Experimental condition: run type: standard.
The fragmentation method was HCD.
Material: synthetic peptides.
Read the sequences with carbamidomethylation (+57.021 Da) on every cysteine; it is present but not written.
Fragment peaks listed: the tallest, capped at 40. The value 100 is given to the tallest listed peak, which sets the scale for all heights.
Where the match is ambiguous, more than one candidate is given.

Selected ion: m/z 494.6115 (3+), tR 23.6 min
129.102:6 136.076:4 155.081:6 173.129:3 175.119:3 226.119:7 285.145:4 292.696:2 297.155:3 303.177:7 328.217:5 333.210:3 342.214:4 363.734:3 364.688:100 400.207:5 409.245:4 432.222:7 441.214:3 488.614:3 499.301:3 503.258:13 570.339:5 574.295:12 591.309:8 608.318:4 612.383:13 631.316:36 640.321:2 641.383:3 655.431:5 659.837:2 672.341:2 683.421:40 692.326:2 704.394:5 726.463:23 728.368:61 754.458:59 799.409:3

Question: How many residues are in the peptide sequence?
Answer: The peptide has 16 residues.

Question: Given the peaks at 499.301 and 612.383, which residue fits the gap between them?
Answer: Gap: 113.082 | Match: leucine or isoleucine (L/I) | Residue mass: 113.084

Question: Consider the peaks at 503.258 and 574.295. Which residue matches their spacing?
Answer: Taking the difference yields 71.037, in agreement with alanine (A), residue mass 71.037.

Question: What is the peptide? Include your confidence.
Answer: LRGATLAAPGAAEGAR (confidence 99%)

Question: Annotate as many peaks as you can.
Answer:
155.081 internal PG
175.119 y1
226.119 internal APG
297.155 internal AAPG
303.177 y3
333.210 b7-H2O++
342.214 b7++
364.688 y8++
400.207 y9++
432.222 y4
499.301 b5
503.258 y5
574.295 y6
612.383 b6
631.316 y7
683.421 b7
726.463 a8
728.368 y8
754.458 b8
799.409 y9

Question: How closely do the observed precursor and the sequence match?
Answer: Calculated m/z: 494.6110; error: +1.1 ppm.

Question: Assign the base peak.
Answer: That peak, m/z 364.688, is y8++: the last 8 residues (PGAAEGAR), charge 2+.

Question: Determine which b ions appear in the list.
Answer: b5, b6, b7 and b8.